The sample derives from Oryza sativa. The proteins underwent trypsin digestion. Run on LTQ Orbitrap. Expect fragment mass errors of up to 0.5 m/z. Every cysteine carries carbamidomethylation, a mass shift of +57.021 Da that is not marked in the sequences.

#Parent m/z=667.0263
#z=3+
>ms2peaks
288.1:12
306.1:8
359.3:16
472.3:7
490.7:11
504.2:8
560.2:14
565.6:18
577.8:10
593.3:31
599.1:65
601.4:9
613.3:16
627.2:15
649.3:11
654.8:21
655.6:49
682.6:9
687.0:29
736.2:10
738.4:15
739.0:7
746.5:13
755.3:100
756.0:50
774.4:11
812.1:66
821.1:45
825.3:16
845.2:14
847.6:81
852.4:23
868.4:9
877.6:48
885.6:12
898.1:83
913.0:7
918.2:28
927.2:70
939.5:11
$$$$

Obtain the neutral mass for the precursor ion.
Computed: 1998.057 Da. Method: (m/z − 1.00728) × 3.

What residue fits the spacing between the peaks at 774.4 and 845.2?
A residue mass of 71.0, that of alanine (A), matches the observed gap of 70.8.

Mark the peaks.
288.1,b3-H2O
306.1,b3
359.3,y3
472.3,b5-H2O
504.2,y13 3+
565.6,y15 3+
577.8,y10 2+
599.1,y16 3+
601.4,y5
613.3,y11 2+
627.2,b6
687.0,y12 2+
738.4,y6
755.3,y13 2+
774.4,b7
812.1,y14 2+
821.1,b15 2+
825.3,y7
845.2,b8
847.6,y15 2+
868.4,b16-H2O 2+
877.6,b16 2+
898.1,y16 2+
927.2,b17 2+
939.5,y8

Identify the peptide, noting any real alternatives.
{"GFTALHFASQNSHLELVK": "confident, 99%"}

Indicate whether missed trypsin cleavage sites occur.
None.

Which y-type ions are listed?
y3, y5, y6, y7, y8, y10, y11, y12, y13, y14, y15 and y16.

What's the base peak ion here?
You are looking at y13 2+ at m/z 755.3, which corresponds to the last 13 residues (HFASQNSHLELVK), charge 2+.